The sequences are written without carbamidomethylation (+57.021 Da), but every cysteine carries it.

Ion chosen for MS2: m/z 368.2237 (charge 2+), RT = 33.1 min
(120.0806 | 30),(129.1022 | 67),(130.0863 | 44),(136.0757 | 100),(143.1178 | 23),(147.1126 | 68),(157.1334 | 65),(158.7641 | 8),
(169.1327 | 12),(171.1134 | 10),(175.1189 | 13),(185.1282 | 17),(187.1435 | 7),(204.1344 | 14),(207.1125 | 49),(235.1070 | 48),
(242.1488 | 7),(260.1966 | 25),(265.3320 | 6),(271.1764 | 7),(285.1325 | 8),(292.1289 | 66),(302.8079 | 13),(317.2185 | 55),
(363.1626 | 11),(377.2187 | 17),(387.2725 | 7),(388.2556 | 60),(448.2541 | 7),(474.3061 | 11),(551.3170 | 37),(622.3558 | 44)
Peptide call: LAYAGLK
Match probability: 99%
Elemental formula: C35H58N8O9; Calculated mass: 734.4327 Da; Precursor mass error: +0.2 ppm; Observed mass: 734.433 Da; Order taken from the database: none
Matched peaks: 129.1022 = y1-H2O; 130.0863 = y1-NH3; 136.0757 = Imm-Y; 143.1178 = internal-GL-CO; 147.1126 = y1; 157.1334 = a2; 171.1134 = internal-GL; 185.1282 = b2; 207.1125 = internal-AY-CO; 235.1070 = internal-AY; 242.1488 = internal-AGL; 260.1966 = y2; 292.1289 = internal-YAG; 317.2185 = y3; 388.2556 = y4; 551.3170 = y5; 622.3558 = y6

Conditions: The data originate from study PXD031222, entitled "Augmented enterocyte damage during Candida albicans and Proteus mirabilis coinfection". Species listed for the study: Candida albicans and Proteus mirabilis HI4320. The sample: strain: HI4320; medium: KBM cell culture medium; treatment: none (unconditioned medium); time: 5 h. Cleavage enzyme: trypsin. Instrument of acquisition: Q Exactive HF.